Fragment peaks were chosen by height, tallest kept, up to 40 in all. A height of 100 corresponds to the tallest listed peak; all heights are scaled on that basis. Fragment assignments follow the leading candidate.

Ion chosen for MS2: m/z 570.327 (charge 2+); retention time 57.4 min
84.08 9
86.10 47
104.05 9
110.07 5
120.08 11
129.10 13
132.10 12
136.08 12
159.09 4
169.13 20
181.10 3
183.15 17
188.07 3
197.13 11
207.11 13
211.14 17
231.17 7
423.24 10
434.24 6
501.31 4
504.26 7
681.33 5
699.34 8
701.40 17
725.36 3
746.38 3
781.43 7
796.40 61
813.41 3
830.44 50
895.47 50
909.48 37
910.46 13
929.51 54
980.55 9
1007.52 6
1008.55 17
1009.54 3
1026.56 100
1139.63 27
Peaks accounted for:
132.10,y1 +L
231.17,y2 +V
701.40,y6
830.44,y7 +E
929.51,y8 +V
1026.56,y9 +P
211.14,b2 +LP
909.48,b8
1008.55,b9 +V
813.41,y7-NH3
1009.54,y9-NH3
183.15,a2
980.55,a9
169.13,int(PV-CO)
197.13,int(PV)
725.36,int(PVENRE)
86.10,imm(L/I)
Best match: LPVENREAVL
Assignment confidence: 99%
Mods: none
Chemical formula: C50H86N14O16
Calculated mass: 1138.6346 Da
Taxon: Homo sapiens
Residues whose order the peaks leave open: N5-A8

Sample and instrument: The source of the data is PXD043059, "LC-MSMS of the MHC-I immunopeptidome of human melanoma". The specimen is from Homo sapiens. Sample details: extract: MHC class I immunoprecipitated peptides. Take into account that no protease digestion was applied to these peptides. The spectra were recorded on orbitrap.